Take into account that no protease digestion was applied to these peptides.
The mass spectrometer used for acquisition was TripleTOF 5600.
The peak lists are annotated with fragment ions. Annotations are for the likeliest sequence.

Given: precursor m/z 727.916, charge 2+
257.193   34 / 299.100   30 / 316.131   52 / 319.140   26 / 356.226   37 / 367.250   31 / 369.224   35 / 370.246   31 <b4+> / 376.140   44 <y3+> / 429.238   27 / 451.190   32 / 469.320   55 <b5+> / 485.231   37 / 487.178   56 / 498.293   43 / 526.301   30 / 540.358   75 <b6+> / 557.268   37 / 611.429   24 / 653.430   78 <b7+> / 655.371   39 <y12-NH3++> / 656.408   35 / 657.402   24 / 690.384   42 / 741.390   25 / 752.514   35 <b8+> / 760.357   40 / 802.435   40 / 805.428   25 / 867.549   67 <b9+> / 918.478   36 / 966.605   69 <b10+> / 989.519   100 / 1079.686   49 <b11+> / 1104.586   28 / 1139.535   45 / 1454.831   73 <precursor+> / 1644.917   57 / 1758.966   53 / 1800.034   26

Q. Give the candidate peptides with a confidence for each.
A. AGKLVAIVDVIDQN [0.99]